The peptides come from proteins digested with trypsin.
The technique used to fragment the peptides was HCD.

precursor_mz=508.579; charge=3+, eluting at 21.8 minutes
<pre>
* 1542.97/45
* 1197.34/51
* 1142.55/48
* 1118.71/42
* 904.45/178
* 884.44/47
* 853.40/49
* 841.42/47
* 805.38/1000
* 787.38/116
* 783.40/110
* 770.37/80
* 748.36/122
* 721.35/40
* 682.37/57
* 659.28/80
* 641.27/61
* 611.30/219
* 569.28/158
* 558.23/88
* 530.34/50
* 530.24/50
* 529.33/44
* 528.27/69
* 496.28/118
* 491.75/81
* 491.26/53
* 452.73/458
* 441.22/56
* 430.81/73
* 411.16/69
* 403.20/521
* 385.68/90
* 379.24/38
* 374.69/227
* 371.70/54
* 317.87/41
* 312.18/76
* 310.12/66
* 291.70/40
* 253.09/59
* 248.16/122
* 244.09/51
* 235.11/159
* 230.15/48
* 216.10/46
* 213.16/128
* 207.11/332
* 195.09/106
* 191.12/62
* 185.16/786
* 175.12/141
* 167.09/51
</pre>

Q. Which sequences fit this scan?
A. YAFSGGGTTIQEHR (prob. 99%)

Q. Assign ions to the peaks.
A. 175.12 is y1, 312.18 is y2, 441.22 is y3, 569.28 is y4, 682.37 is y5, 783.40 is y6, 884.44 is y7, 528.27 is y10++, 1142.55 is y11, 235.11 is b2, 207.11 is a2

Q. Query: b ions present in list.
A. b2.